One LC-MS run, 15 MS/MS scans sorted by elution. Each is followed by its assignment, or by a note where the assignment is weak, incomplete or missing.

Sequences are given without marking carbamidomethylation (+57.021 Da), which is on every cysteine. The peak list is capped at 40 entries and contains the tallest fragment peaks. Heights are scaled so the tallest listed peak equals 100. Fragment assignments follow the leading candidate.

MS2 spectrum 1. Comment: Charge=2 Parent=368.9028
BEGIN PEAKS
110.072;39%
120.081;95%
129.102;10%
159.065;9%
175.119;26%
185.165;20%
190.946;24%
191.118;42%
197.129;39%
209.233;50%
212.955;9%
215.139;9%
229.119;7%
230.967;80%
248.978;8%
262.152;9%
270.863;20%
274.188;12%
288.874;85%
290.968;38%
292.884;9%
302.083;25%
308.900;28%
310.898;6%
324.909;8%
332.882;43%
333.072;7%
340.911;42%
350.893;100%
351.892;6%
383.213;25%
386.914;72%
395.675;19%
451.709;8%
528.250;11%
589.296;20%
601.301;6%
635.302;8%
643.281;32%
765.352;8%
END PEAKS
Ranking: not identified

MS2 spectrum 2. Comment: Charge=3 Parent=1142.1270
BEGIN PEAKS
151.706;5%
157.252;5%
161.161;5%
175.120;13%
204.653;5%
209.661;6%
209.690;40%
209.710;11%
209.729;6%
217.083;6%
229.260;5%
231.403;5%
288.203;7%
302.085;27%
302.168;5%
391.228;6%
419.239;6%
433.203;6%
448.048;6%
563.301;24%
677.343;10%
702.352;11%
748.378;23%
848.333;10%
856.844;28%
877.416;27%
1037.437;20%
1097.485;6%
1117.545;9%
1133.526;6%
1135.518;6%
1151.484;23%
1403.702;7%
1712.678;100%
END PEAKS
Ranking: unassigned

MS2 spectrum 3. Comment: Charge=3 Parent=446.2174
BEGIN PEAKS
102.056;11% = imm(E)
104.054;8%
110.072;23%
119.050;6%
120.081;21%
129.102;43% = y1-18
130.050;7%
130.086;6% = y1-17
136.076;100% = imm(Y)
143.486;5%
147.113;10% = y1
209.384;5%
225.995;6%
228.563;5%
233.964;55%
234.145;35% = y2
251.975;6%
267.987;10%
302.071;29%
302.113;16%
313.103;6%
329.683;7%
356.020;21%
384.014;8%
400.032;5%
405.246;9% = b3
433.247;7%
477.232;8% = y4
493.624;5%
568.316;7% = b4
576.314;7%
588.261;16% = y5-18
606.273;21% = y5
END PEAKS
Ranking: {"YKLYYEQDSK": 0.95}

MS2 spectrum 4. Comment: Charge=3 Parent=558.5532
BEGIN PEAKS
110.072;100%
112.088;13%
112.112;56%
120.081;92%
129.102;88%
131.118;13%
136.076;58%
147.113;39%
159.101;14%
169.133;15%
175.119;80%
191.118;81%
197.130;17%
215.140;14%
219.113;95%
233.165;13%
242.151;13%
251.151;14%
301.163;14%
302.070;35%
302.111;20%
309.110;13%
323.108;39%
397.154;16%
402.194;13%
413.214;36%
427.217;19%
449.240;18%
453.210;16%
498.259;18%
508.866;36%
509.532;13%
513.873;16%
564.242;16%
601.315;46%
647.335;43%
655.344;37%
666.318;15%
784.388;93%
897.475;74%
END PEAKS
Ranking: no peptide assigned

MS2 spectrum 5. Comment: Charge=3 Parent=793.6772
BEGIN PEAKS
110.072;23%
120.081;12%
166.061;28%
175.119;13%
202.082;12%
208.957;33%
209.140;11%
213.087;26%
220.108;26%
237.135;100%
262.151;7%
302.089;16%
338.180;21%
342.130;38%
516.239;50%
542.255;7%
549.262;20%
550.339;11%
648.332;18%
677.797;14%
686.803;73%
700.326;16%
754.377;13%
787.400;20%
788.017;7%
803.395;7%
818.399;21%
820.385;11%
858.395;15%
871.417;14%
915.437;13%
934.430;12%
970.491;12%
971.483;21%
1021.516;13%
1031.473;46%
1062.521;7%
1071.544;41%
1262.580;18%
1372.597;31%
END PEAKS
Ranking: no peptide assigned

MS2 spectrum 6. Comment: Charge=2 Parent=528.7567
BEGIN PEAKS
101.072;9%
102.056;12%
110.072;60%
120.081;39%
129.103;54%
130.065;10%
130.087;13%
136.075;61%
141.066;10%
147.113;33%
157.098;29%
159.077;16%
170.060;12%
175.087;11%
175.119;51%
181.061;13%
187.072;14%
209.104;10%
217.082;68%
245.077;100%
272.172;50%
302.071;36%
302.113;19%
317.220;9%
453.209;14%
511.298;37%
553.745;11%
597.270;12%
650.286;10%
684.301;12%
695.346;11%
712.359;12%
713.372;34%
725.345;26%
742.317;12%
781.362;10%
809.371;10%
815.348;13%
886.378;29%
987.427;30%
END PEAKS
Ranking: no reliable match

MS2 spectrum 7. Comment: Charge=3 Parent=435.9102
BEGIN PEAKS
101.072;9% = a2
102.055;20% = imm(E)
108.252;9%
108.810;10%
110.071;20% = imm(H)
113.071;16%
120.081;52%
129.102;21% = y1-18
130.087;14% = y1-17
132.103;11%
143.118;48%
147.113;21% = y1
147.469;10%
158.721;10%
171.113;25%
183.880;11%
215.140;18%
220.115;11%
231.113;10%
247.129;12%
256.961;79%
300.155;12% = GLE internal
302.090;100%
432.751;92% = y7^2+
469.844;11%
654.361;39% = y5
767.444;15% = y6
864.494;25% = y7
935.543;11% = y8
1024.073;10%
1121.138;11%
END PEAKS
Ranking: {"AGLEAPLEQIHK": 0.90}

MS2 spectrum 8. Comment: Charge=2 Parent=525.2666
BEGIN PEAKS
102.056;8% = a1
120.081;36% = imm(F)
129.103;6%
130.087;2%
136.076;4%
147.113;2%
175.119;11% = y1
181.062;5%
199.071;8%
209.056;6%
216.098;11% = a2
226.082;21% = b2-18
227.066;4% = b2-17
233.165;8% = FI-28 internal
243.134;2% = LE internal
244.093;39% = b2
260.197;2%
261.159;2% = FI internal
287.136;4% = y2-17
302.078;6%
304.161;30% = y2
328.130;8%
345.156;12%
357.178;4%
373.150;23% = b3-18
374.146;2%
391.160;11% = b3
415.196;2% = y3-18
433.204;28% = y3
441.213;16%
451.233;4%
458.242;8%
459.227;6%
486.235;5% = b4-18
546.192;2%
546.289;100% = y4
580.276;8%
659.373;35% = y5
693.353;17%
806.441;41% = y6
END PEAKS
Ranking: {"ENFILEER": 0.95}

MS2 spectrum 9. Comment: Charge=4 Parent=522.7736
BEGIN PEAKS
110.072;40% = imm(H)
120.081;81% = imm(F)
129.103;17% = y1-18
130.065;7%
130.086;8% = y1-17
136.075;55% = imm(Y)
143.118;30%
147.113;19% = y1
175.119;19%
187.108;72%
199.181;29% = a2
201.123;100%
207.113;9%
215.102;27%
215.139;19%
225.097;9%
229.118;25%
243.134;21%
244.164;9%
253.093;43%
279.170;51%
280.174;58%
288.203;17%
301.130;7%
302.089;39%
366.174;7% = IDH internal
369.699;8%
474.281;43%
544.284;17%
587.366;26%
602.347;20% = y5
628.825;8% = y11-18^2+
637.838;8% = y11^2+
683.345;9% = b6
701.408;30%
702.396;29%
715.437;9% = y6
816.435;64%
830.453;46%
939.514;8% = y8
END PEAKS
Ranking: {"LIDHFGMAYTSHILDQVK": 0.75}

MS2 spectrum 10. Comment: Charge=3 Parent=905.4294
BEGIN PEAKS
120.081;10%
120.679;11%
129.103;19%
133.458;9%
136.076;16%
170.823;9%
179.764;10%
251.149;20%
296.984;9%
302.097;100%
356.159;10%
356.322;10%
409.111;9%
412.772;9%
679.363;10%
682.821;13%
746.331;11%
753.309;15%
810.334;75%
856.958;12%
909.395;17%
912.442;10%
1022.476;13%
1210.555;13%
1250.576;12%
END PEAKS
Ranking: no confident match

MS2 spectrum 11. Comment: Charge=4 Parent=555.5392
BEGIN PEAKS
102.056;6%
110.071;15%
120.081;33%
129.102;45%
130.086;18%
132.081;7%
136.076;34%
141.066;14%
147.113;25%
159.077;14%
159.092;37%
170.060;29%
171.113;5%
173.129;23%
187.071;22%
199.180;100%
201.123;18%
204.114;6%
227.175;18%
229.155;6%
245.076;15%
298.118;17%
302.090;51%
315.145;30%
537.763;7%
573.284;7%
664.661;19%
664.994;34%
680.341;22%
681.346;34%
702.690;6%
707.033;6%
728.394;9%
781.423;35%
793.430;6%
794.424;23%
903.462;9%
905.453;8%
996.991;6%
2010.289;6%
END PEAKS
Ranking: unknown

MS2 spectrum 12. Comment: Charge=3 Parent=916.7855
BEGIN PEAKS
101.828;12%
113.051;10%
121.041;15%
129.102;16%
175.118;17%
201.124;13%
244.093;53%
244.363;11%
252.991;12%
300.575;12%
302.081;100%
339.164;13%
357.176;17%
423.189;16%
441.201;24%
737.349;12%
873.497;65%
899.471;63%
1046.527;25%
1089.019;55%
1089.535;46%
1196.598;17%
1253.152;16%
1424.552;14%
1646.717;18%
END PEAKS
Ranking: unknown

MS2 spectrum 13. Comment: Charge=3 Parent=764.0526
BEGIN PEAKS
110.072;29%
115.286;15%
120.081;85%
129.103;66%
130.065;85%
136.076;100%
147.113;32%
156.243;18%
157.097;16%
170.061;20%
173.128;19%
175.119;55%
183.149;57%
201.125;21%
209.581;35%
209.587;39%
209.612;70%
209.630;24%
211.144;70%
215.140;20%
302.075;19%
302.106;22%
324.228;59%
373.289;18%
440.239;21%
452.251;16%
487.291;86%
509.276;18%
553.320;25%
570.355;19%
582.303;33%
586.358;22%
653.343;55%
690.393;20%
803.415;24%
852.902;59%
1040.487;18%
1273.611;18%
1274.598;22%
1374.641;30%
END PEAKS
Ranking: no reliable match

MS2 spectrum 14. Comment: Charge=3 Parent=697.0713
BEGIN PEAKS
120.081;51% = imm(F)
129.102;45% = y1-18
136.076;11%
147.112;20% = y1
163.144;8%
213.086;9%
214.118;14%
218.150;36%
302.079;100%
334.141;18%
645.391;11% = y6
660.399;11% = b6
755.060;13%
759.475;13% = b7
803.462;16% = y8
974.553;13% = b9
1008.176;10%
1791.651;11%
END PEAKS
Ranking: {"KSFALIVQSLAQSAGTLQVK": 0.90}

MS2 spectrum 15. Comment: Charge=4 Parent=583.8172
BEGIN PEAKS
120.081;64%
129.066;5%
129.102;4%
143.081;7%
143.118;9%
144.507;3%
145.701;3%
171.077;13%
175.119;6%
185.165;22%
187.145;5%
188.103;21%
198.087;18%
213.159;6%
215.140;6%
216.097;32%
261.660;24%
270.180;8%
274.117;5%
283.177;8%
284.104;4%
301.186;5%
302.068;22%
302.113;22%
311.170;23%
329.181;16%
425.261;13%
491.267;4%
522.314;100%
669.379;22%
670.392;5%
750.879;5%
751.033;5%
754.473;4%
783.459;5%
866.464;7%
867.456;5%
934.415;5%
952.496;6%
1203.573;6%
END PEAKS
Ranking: none found

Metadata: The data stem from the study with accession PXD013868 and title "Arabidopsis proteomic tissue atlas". The material is from Arabidopsis thaliana. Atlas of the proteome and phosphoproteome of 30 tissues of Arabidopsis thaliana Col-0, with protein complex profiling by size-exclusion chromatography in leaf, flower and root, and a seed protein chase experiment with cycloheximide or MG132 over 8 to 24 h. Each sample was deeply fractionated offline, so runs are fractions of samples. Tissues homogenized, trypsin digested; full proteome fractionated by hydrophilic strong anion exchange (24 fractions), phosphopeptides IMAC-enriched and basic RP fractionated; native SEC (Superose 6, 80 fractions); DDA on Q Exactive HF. The sample: strain: Columbia-0; genotype: wild type. Proteins were subjected to digestion with trypsin. Recorded with HCD fragmentation (instrument: Q Exactive HF).